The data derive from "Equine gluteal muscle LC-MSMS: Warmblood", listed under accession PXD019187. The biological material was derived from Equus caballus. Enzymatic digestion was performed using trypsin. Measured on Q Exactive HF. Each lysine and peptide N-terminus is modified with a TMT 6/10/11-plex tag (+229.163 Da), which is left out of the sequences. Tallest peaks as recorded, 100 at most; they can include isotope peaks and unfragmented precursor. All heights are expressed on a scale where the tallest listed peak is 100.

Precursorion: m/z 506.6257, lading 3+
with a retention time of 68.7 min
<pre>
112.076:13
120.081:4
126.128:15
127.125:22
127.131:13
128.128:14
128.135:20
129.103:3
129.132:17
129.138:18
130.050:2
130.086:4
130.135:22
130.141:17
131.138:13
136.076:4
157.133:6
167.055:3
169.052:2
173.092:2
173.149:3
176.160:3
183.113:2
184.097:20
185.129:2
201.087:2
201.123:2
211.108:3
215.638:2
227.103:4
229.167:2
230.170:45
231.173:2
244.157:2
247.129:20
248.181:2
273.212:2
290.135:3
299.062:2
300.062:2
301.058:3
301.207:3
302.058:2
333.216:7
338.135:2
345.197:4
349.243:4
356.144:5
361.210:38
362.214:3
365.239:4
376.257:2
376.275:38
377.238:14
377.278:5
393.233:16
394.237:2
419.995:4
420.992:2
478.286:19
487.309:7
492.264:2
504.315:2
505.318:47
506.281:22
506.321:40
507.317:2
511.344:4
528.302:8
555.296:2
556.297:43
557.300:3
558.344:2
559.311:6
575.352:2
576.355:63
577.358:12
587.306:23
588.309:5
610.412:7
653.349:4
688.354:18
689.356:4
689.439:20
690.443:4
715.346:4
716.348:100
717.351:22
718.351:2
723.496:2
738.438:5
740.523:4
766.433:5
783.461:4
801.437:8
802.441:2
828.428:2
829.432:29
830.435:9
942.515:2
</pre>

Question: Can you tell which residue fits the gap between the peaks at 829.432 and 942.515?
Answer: Spacing 113.083 -> leucine or isoleucine (L/I), residue mass 113.084.

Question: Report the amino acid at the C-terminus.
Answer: Lysine, symbol K.

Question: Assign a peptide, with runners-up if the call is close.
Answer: MPEEILAEK 0.99

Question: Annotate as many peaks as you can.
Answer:
b4: 716.348
y3: 576.355
cleaved tag: 230.170
y1: 376.275
b1: 361.210
b5: 829.432
b3: 587.306
reporter: 130.135
b4 isotope: 717.351
reporter: 127.125
reporter: 128.135
y4: 689.439
a4: 688.354
reporter: 129.138
reporter: 130.141
reporter: 129.132
reporter: 126.128
reporter: 128.128
reporter: 131.138
reporter: 127.131
y3 isotope: 577.358
b5 isotope: 830.435
a5: 801.437
a1: 333.216
y2-H2O: 487.309
internal LA-CO: 157.133
a3: 559.311
b3 isotope: 588.309
y1 isotope: 377.278
internal PEE: 356.144
y4 isotope: 690.443
internal PE: 227.103
internal PEEILA: 653.349
a4 isotope: 689.356
b1 isotope: 362.214
internal AE-CO: 173.092
a5 isotope: 802.441
cleaved tag isotope: 231.173
y2-H2O++: 244.157
b6: 942.515
internal LA: 185.129
internal PEE-H2O: 338.135
internal AE: 201.087
b4 2nd isotope: 718.351
y3-H2O: 558.344

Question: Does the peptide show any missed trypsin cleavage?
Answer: No.